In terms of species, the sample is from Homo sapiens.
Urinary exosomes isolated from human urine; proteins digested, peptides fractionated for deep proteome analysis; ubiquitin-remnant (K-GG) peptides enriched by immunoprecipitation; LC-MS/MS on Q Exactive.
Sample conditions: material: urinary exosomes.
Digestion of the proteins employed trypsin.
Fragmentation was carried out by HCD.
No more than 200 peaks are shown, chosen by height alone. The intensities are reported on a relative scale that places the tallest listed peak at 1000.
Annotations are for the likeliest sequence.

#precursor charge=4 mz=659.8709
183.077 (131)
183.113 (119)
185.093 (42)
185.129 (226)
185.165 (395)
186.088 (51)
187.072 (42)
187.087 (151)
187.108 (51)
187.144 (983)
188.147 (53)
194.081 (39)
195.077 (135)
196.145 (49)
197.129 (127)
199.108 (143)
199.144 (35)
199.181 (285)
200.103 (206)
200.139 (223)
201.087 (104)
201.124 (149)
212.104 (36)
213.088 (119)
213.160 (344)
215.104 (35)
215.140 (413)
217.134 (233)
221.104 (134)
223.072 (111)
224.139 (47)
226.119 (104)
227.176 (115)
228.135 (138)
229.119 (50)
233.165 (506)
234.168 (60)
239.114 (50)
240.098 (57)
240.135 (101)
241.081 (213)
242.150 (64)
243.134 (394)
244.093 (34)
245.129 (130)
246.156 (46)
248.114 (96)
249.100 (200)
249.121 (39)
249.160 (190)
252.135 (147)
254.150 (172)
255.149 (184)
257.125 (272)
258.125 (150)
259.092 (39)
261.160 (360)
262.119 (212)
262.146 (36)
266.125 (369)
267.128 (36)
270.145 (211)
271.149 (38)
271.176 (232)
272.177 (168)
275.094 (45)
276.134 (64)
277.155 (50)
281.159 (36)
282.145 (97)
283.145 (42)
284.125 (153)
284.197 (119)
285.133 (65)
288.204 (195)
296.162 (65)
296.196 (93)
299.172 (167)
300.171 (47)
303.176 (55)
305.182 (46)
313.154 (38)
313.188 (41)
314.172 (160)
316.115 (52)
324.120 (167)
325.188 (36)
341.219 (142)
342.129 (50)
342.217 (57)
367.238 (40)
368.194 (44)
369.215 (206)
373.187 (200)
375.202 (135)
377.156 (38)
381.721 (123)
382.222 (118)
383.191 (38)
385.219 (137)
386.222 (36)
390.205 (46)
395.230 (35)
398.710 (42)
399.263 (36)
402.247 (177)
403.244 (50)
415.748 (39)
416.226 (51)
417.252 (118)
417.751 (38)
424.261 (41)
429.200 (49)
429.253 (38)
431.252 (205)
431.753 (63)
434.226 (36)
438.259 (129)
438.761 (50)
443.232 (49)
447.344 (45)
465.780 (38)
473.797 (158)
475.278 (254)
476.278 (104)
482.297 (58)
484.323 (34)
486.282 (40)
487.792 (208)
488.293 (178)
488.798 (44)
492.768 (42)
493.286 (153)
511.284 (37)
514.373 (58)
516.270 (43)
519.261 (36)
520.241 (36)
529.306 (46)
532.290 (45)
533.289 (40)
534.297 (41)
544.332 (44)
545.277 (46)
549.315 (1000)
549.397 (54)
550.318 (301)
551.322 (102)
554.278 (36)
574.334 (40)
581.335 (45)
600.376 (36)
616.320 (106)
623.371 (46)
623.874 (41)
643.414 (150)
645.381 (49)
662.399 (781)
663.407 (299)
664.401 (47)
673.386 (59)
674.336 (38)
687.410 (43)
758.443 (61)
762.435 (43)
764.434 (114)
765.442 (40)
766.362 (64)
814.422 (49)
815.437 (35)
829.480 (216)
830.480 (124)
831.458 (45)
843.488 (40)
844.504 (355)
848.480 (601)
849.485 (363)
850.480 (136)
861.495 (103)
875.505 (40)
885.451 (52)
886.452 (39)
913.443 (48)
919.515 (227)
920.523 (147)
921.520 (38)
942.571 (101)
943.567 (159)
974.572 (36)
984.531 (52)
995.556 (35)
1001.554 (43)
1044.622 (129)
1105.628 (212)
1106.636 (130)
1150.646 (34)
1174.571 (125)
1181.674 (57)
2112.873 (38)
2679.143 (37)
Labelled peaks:
- y2, 288.204
- y3, 402.247
- y4, 549.315
- y5, 662.399
- y6, 848.480
- y7, 919.515
- b2, 266.125
- b4, 493.286
- b7(2+), 381.721
- b8, 861.495
- b8(2+), 431.252
- b9, 974.572
- b9(2+), 487.792
- b10(2+), 544.332
- b12(2+), 623.371
- y2-NH3, 271.176
- y3-NH3, 385.219
- y4-NH3, 532.290
- y6-NH3, 831.458
- y6-NH3(2+), 416.226
- b2-H2O, 248.114
- b2-NH3, 249.100
- b4-H2O, 475.278
- b8-H2O, 843.488
- internal PTA-H2O, 252.135
- internal PTA, 270.145
- internal AVL, 284.197
- internal ALE-H2O, 296.162
- internal ALE, 314.172
- internal VPTA, 369.215
- internal LFN, 375.202
- internal PTAVL, 482.297
- b2 iso1, 267.128
- internal PTA iso1, 271.149
- b7(2+) iso1, 382.222
- y3-NH3 iso1, 386.222
- b8(2+) iso1, 431.753
- b4-H2O iso1, 476.278
- b9(2+) iso1, 488.293
- b9(2+) iso2, 488.798
- y4 iso1, 550.318
- y4 iso2, 551.322
- b12(2+) iso1, 623.874
- y5 iso1, 663.407
- y6 iso1, 849.485
- y7 iso1, 920.523
- y7 iso2, 921.520
Peptide: HQKVPTAVLLSALEETAWLFNLR, very high
Elemental formula: C122H194N32O33
Monoisotopic mass: 2635.4486 Da
Explained intensity: 35%
Species: Homo sapiens
Observed mass: 2635.454 Da